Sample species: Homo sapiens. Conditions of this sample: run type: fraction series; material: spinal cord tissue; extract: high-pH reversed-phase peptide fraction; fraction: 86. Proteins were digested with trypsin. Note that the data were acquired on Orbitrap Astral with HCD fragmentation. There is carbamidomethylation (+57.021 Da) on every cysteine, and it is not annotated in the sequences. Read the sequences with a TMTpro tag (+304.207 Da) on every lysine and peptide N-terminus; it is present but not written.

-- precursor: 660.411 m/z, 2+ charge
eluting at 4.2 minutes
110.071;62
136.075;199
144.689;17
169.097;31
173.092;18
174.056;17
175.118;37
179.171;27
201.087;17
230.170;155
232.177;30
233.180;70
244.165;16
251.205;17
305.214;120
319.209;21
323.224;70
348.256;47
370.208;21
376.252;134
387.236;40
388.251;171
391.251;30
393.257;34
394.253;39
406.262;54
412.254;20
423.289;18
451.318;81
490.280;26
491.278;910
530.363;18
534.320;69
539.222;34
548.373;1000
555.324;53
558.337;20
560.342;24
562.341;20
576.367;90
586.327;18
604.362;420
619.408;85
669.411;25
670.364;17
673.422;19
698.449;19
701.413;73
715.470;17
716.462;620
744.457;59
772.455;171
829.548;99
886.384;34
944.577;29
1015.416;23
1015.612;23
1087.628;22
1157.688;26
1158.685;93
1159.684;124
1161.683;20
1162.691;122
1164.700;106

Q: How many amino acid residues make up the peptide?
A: It has 7 residues.

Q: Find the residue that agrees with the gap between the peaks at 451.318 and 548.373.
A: Taking the difference yields 97.055, in agreement with proline (P), residue mass 97.053.

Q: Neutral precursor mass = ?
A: It is 1318.807 Da, since (m/z − 1.00728) × 2 gives that value.

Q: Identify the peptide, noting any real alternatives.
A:
- ADIPAPK, 99%

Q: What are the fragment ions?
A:
451.318 → y1 +K
548.373 → y2 +P
619.408 → y3 +A
716.462 → y4 +P
829.548 → y5 +I
944.577 → y6 +D
376.252 → b1 +A
491.278 → b2 +D
604.362 → b3 +I
701.413 → b4 +P
772.455 → b5 +A
530.363 → y2-H2O
698.449 → y4-H2O
348.256 → a1
576.367 → a3
673.422 → a4
744.457 → a5
169.097 → int(PA)
305.214 → tag ion